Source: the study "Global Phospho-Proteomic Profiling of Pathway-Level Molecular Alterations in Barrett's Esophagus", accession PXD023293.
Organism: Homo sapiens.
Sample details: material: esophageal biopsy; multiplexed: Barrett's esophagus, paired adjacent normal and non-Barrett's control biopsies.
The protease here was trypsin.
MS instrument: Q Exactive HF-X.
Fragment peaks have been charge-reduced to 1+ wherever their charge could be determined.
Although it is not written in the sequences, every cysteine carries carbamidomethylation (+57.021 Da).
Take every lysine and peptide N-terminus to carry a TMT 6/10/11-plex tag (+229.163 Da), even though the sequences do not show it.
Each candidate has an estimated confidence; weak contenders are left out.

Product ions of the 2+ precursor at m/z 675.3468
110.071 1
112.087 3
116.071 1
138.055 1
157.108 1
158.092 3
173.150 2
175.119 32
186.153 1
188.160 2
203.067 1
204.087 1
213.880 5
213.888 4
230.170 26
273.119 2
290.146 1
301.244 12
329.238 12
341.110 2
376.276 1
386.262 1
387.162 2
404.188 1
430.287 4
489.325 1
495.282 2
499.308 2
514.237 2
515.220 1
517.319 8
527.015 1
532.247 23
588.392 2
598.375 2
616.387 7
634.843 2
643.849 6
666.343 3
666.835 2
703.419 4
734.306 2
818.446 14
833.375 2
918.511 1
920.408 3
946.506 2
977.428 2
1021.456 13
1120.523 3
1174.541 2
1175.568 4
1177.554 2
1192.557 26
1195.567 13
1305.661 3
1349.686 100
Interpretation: VTSVSDQNDR, very high
Modifications: only the fixed ones
Formula: C51[13C]4H93N16[15N]O22
Monoisotopic mass: 1348.6786 Da
Cleavages seen: 9 of 9
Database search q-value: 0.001
Protein match: Serine/threonine-protein kinase WNK4 (WNK4, Q96J92)
Measured neutral mass: 1348.679 Da
Assignments:
imm(R-NH3): 112.087
y1-H2O: 157.108
y1-NH3: 158.092
y1: 175.119
int(SD): 203.067
cleaved tag: 230.170
y2-NH3: 273.119
y2: 290.146
a1: 301.244
b1: 329.238
y3-NH3: 387.162
y3: 404.188
b2: 430.287
a3: 489.325
b3-H2O: 499.308
y4-H2O: 514.237
y4-NH3: 515.220
b3: 517.319
y4: 532.247
a4: 588.392
b4-H2O: 598.375
b4: 616.387
parent-H2O++: 666.343
parent-NH3++: 666.835
b5: 703.419
y6: 734.306
b6: 818.446
y7: 833.375
a7: 918.511
y8: 920.408
b7: 946.506
y9: 1021.456
b9: 1175.568
parent: 1349.686